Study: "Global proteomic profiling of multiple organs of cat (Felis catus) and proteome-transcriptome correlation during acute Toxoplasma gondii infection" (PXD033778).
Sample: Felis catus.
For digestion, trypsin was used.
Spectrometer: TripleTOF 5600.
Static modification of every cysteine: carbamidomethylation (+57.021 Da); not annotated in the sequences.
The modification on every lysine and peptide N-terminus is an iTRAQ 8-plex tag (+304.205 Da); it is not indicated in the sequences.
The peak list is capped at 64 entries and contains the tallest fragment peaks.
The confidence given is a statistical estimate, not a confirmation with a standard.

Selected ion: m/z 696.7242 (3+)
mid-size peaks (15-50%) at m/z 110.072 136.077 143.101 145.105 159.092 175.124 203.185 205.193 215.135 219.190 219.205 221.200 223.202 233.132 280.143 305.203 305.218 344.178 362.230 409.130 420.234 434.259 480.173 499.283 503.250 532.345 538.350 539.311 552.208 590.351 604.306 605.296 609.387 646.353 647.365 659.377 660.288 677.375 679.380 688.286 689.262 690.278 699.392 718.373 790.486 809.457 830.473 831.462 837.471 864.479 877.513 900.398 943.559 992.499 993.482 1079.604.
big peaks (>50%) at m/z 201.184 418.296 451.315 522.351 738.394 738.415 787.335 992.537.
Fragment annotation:
y_1: 451.315
y_2: 538.350
y_3: 609.387
y_3²⁺: 305.203
y_5: 809.457
b_2: 539.311
b_4: 738.415
b_5: 837.471
b_7: 1079.604
y_7-NH3: 992.537
Interpretation: SFAQVLELSAEASK
Chance of being right: 99%
PTMs: only the fixed ones; Theoretical neutral mass: 2087.1724 Da; Mass error: -10.3 ppm; Backbone bonds with an ion: 8 of 13; Species: Felis catus; Precursor neutral mass: 2087.151 Da